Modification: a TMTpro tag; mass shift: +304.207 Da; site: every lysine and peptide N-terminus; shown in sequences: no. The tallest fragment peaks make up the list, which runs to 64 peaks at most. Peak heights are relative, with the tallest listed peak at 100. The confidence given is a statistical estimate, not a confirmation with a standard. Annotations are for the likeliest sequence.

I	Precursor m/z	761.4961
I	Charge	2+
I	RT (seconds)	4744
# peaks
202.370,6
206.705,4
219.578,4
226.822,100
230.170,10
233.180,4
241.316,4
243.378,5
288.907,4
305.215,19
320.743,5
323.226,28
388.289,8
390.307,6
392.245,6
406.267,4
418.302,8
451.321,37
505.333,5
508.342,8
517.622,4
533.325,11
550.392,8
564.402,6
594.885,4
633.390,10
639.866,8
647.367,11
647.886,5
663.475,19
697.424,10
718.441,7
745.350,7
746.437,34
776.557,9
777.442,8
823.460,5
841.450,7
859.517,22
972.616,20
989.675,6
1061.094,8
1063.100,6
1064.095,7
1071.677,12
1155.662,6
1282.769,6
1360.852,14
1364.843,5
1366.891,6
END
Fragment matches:
451.321,y1
550.392,y2
663.475,y3
776.557,y4
989.675,y6
418.302,b1
533.325,b2
647.367,b3
746.437,b4
859.517,b5
972.616,b6
1071.677,b7
390.307,a1
505.333,a2
718.441,a4
305.215,cleaved tag
Possible identities:
1. LDNVILVK - 99%
Formula: C58[13C]14H126N12[15N]4O18; Calculated mass: 1520.9787 Da; Bond coverage: 7 of 7; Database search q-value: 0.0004; Precursor neutral mass: 1520.978 Da; Residues the ladder does not order: none

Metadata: Proteins were cut into peptides with trypsin. MS/MS acquired on Orbitrap Fusion Lumos.